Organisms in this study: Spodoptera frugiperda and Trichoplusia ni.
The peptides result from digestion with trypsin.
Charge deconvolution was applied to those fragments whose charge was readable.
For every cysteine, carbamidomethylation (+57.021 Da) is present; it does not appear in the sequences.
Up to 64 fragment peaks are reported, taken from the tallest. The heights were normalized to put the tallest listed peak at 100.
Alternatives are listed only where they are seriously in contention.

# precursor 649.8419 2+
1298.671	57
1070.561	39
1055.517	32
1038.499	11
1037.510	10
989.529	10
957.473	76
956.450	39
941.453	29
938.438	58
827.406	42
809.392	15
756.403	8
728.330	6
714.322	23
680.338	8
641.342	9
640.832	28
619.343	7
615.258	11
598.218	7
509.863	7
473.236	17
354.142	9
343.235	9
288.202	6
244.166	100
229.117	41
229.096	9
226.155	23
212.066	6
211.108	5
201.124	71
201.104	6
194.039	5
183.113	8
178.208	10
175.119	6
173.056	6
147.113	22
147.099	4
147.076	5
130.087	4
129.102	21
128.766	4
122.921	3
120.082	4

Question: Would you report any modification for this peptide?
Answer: No modifications to list.

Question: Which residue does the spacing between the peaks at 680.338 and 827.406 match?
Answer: The step is 147.068; phenylalanine (F) has residue mass 147.068 and matches it.

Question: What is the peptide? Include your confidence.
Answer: EVLSNHFEVPK - 99%

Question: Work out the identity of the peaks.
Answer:
147.113 → y1
244.166 → y2
343.235 → y3
619.343 → y5
756.403 → y6
957.473 → y8
1070.561 → y9
229.117 → b2
680.338 → b6
827.406 → b7
956.450 → b8
1055.517 → b9
129.102 → y1-H2O
130.087 → y1-NH3
226.155 → y2-H2O
211.108 → b2-H2O
809.392 → b7-H2O
938.438 → b8-H2O
1037.510 → b9-H2O
1038.499 → b9-NH3
201.124 → a2
640.832 → parent-H2O++
1298.671 → parent
473.236 → int. FEVP
120.082 → imm. F

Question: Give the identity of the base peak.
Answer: m/z 244.166 = y2; the last 2 residues (PK), charge 1+.

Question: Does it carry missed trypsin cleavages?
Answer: Count: 0.

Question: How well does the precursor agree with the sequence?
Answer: Theoretical m/z = 649.8406, thus error = +2.0 ppm.